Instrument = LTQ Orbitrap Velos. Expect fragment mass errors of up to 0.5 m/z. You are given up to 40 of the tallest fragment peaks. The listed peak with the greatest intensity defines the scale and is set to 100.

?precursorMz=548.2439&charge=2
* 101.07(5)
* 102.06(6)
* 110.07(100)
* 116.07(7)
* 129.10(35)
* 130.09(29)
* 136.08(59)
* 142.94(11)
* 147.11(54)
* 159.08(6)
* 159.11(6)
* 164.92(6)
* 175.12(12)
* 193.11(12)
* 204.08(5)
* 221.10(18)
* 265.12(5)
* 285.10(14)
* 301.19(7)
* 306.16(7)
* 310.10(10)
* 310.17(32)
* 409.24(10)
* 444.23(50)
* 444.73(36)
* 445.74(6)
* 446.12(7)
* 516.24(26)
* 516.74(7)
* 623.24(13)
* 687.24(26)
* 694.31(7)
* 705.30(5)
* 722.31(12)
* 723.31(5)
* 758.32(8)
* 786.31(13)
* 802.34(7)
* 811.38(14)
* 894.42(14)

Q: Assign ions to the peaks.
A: a1+ 101.07 | y1-H2O+ 129.10 | imm. Y 136.08 | y1+ 147.11 | b2+ or y2+ 310.10 | b3+ 409.24 | y5+ 687.24 | a6+ 758.32 | y6+ or b6+ 786.31

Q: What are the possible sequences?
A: KT(ph)VPS(ph)LYK
Confidence: very likely, 85%
Alternative assignments: KT(ph)VPSLY(ph)K (long shot, 10%)
The doubt is over which residue is modified.

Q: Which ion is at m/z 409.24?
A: At m/z 409.24 the ion is b3+, which denotes the first 3 residues (KTV), charge 1+.

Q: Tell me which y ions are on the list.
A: y1 and y5.